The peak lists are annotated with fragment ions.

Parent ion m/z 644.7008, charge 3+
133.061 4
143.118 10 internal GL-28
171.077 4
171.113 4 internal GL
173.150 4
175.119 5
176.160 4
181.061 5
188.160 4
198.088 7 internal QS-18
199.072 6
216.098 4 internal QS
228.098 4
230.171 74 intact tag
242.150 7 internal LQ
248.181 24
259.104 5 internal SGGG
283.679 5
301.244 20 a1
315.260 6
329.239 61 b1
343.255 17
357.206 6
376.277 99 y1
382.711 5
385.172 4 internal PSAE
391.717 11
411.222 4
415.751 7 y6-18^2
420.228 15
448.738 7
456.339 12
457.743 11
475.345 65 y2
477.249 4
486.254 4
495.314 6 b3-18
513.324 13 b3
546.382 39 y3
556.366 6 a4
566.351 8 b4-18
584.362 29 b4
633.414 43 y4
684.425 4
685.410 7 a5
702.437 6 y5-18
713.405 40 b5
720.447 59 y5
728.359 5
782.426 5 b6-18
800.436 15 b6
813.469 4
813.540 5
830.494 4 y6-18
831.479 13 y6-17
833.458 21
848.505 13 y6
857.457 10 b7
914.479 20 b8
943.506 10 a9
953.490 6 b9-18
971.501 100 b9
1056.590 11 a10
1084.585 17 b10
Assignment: (+229.16)-VPSAESGGGLQSSAVK(+229.16) (confidence 0.99)
PTMs: a TMT 6/10/11-plex tag on the N-terminus and a TMT 6/10/11-plex tag on K16
Calculated mass: 1931.0730 Da
Precursor mass error: +3.9 ppm
Matched intensity: 80%
Protein match: MICOS complex subunit Mic25 (Chchd6, Q91VN4)
Organism: Mus musculus
Order not shown by the fragments: P2-S3

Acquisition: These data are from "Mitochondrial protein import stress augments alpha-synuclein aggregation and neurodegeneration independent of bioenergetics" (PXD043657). Organism: Mus musculus. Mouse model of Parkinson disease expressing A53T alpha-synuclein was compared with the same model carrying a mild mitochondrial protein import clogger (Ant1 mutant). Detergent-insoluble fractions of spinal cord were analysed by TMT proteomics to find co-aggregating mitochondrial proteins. Sample conditions: material: spinal cord, Triton X-100 insoluble fraction; extract: 0.5% Triton X-100 insoluble fraction. The proteins underwent trypsin digestion. Acquired on Orbitrap Fusion Lumos.